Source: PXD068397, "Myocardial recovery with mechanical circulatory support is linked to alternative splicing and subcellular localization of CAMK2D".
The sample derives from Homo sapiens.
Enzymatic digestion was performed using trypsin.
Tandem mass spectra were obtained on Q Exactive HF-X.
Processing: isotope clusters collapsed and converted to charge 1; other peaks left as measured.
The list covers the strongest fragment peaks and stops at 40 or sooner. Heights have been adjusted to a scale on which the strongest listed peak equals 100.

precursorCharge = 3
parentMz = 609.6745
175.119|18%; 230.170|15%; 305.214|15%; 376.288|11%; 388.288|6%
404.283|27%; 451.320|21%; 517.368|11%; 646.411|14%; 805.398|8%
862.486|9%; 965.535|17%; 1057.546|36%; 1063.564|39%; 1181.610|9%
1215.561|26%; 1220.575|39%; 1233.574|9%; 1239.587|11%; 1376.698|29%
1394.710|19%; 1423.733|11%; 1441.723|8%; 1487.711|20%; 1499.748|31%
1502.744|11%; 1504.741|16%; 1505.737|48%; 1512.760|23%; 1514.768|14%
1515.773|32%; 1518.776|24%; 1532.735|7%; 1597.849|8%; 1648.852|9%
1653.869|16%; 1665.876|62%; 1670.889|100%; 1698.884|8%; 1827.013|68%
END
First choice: (+304.21)-VIETN(+0.98)RENDK(+304.21)
Probability correct: 98%
PTMs: a TMTpro tag on the N-terminus, deamidation on N5 and a TMTpro tag on K10
Chemical formula: C65[13C]14H133N17[15N]4O27
Intensity explained: 27%
Bond coverage: 5 of 9
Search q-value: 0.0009
Protein: Desmoplakin (DSP, P15924)
Organism: Homo sapiens
Precursor neutral mass: 1826.002 Da
Peak identities:
- whole tag, 305.214
- a1, 376.288
- b1, 404.283
- y1, 451.320
- b2, 517.368
- b3, 646.411
- b5, 862.486
- y5, 965.535
- y7, 1181.610
- b9, 1376.698
- y9, 1423.733
- precursor, 1827.013